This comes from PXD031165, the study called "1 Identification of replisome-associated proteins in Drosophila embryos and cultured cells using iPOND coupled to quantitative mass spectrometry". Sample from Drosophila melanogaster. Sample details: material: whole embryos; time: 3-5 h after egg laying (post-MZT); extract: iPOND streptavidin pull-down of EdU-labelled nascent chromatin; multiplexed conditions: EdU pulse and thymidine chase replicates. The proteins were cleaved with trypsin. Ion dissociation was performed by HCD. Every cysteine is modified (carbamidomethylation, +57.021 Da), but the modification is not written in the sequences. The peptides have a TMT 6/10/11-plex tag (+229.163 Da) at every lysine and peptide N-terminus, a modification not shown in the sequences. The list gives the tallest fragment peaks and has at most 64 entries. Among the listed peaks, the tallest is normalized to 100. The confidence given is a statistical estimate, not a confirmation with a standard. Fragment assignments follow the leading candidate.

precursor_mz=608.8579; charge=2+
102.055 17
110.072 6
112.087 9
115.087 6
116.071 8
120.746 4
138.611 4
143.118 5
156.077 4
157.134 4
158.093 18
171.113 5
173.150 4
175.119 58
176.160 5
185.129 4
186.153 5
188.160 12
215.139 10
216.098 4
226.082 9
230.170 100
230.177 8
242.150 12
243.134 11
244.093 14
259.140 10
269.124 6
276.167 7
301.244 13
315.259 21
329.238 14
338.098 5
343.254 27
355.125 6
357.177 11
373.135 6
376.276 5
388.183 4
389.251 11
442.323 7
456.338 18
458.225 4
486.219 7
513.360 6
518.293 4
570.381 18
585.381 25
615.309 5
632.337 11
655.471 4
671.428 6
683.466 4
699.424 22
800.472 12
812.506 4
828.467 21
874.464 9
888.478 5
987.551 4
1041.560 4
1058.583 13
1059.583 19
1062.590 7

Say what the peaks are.
mz,ion
102.055,immonium E
112.087,immonium R-NH3
158.093,y1-NH3
175.119,y1
230.170,intact tag
259.140,y2-NH3
276.167,y2
315.259,a1
343.254,b1
355.125,internal ENE-H2O
357.177,internal LEN
373.135,internal ENE
389.251,y3
456.338,b2
458.225,internal NELT
486.219,internal LENE
518.293,y4
585.381,b3
615.309,y5-NH3
632.337,y5
671.428,a4
699.424,b4
800.472,a5
828.467,b5
874.464,y7

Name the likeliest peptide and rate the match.
* ILENELTR: secure

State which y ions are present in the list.
y1, y2, y3, y4, y5 and y7.

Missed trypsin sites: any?
Zero.

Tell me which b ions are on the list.
b1, b2, b3, b4 and b5.

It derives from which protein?
LD07883p (Dmel\CG10375, Q9VCH9), residues 106 to 113.